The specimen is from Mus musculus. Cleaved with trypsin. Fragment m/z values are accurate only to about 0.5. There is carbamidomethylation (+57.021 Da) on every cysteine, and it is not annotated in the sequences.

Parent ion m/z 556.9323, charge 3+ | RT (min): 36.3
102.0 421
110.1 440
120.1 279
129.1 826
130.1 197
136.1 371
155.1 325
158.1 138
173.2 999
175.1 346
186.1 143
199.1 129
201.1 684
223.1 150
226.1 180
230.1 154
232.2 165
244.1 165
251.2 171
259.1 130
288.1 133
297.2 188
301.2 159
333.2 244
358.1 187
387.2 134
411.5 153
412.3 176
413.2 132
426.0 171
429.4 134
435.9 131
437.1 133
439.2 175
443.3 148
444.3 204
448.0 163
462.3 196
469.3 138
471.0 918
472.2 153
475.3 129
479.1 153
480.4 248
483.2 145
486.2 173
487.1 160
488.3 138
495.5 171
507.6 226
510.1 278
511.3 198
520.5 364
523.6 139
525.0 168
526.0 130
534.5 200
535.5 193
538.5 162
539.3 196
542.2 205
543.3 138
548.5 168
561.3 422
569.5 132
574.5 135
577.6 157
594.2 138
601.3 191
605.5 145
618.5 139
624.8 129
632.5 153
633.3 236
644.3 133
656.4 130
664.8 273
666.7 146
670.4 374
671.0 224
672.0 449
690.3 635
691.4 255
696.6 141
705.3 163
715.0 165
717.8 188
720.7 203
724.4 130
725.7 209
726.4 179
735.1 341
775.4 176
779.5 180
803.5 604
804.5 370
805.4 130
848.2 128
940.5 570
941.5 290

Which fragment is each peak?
{"Imm-H": 110.1, "a2": 173.2, "y1": 175.1, "b2": 201.1, "y2": 232.2, "y3": 333.2, "b4": 387.2, "y4": 462.3, "y8^2": 471.0, "y9^2": 520.5, "y5": 561.3, "y12^2": 670.4, "y6": 690.3, "y6 isotope": 691.4, "y13^2": 735.1, "y7": 803.5, "y7 isotope": 804.5, "y8": 940.5, "y8 isotope": 941.5}

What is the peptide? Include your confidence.
1) AEEGQDVHLEVETGR [0.99]

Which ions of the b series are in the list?
b2 and b4.

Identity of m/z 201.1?
At m/z 201.1: b2, corresponding to the first 2 residues (AE), charge 1+.

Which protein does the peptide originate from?
Obscurin-like protein 1 (Obsl1, D3YYU8), residues 1368 to 1382.

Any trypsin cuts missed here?
It has none.